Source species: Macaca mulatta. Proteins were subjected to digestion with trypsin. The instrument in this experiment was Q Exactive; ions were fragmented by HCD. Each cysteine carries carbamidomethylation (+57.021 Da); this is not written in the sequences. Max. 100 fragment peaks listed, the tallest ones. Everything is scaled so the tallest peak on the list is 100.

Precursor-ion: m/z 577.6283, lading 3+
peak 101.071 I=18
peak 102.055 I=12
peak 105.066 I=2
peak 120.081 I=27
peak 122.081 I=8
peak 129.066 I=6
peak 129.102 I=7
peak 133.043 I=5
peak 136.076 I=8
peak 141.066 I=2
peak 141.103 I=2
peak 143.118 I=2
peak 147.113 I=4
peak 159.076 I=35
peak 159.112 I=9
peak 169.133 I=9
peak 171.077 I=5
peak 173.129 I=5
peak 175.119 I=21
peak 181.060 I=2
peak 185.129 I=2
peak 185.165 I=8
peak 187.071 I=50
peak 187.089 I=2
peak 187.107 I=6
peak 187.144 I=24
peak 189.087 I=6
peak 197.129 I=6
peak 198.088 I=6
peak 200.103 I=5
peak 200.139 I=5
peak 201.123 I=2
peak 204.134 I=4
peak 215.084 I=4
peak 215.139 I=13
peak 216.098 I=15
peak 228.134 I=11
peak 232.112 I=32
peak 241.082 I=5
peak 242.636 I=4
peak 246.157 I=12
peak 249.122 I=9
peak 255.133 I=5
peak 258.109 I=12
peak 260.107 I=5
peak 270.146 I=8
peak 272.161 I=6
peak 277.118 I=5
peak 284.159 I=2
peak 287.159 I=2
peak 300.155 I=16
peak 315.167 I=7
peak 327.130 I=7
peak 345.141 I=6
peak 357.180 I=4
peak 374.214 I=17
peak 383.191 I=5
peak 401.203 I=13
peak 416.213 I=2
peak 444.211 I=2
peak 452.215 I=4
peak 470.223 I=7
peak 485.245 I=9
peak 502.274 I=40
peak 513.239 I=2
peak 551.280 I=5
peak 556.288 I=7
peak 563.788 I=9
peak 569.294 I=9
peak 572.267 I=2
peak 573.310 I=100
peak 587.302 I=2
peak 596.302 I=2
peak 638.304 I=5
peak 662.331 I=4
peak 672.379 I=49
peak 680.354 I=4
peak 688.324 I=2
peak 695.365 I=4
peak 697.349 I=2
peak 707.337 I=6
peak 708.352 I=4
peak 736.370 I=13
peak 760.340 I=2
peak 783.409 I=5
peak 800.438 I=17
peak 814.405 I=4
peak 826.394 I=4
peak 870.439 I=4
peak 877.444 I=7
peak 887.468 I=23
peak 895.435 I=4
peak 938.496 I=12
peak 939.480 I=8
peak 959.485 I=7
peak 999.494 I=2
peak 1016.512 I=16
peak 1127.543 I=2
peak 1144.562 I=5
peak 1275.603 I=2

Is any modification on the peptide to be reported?
No, none.

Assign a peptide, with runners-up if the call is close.
DALTSVQESQVAQQAR
Confidence: 99%

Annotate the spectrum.
  175.119 y1
  246.157 y2
  374.214 y3
  502.274 y4
  573.310 y5
  287.159 y5(2+)
  672.379 y6
  800.438 y7
  887.468 y8
  1016.512 y9
  1144.562 y10
  187.071 b2
  300.155 b3
  401.203 b4
  587.302 b6
  485.245 y4-NH3
  556.288 y5-NH3
  783.409 y7-NH3
  870.439 y8-NH3
  999.494 y9-NH3
  1127.543 y10-NH3
  563.788 y10-H2O(2+)
  383.191 b4-H2O
  470.223 b5-H2O
  569.294 b6-H2O
  697.349 b7-H2O
  826.394 b8-H2O
  159.076 a2
  272.161 a3
  159.112 SV-CO internal
  171.077 TS-H2O internal
  185.129 AL internal
  187.107 SV internal
  187.144 LT-CO internal
  189.087 TS internal
  197.129 LT-H2O internal
  198.088 SQ-H2O internal
  200.103 AQ internal
  200.139 VQ-CO internal
  215.139 LT internal
  216.098 SQ internal
  228.134 VQ internal
  258.109 QE internal
  315.167 SVQ internal
  327.130 QES-H2O internal
  345.141 QES internal
  357.180 VQE internal
  416.213 TSVQ internal
  444.211 SVQE internal
  101.071 Q immonium
  102.055 E immonium